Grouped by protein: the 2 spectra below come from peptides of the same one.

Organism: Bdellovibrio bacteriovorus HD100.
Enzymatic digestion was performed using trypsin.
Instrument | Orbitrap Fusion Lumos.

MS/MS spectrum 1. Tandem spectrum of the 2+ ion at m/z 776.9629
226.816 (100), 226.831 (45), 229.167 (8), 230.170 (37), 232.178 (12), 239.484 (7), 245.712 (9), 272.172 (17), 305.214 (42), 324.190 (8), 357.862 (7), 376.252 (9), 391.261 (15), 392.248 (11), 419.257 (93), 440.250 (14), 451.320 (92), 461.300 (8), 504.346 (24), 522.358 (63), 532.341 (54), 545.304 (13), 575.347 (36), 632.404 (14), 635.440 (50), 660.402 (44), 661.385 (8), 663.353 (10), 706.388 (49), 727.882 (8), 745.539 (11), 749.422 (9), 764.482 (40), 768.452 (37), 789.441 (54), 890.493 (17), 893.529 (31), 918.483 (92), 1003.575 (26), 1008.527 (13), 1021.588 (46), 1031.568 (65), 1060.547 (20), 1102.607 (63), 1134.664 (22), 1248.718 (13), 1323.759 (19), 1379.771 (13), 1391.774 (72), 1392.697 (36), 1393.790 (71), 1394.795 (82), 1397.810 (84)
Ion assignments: 451.32 -> y(1), 522.36 -> y(2), 635.44 -> y(3), 764.48 -> y(4), 893.53 -> y(5), 1021.59 -> y(6), 1134.66 -> y(7), 419.26 -> b(1), 532.34 -> b(2), 660.40 -> b(3), 789.44 -> b(4), 918.48 -> b(5), 1031.57 -> b(6), 1102.61 -> b(7), 1003.58 -> y(6)-H2O, 391.26 -> a(1), 504.35 -> a(2), 632.40 -> a(3), 890.49 -> a(5), 768.45 -> prec-NH3^2, 305.21 -> cleaved tag
Candidate: [TMTpro]-NIQEELAK[TMTpro]
Est. probability: 99%

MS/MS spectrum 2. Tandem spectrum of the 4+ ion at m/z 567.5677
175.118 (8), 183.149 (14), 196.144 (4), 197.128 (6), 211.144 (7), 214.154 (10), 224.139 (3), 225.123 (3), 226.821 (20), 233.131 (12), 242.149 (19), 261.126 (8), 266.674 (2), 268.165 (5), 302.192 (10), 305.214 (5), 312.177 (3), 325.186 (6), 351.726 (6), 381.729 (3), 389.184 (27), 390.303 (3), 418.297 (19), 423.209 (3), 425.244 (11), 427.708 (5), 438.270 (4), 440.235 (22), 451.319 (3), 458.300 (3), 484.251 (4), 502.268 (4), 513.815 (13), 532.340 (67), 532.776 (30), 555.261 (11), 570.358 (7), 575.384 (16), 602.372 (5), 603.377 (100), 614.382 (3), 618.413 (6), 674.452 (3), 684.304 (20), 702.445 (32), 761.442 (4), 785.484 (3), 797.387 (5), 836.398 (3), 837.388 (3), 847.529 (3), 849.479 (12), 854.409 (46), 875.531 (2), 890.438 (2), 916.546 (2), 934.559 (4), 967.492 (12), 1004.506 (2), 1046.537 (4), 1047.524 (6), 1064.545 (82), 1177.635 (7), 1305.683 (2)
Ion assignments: 175.12 -> y(1), 312.18 -> y(2), 440.24 -> y(3), 555.26 -> y(4), 684.30 -> y(5), 797.39 -> y(6), 854.41 -> y(7), 427.71 -> y(7)^2, 967.49 -> y(8), 484.25 -> y(8)^2, 1064.55 -> y(9), 532.78 -> y(9)^2, 1177.64 -> y(10), 1305.68 -> y(11), 418.30 -> b(1), 532.34 -> b(2), 603.38 -> b(3), 702.45 -> b(4), 849.48 -> b(5), 423.21 -> y(3)-NH3, 836.40 -> y(7)-H2O, 837.39 -> y(7)-NH3, 1046.54 -> y(9)-H2O, 1047.52 -> y(9)-NH3, 785.48 -> b(5)-CH4SO, 390.30 -> a(1), 575.38 -> a(3), 674.45 -> a(4), 183.15 -> int. IP-CO, 211.14 -> int. IP, 214.15 -> int. IQ-CO, 233.13 -> int. M[Oxidation]I-CO, 242.15 -> int. IQ, 261.13 -> int. M[Oxidation]I, 268.17 -> int. PIG, 389.18 -> int. M[Oxidation]IQ, 502.27 -> int. M[Oxidation]IQI, 305.21 -> cleaved tag
Candidate: [TMTpro]-LNAVM[Oxidation]IQIPIGLEDQHR
Est. probability: 99%

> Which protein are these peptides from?
Elongation factor G 2 (fusA2, Q6MP77).

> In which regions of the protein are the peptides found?
LNAVMIQIPIGLEDQHR (160-176), NIQEELAK (684-691).

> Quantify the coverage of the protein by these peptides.
The sequence coverage is 25 of 702 residues, equal to 4%.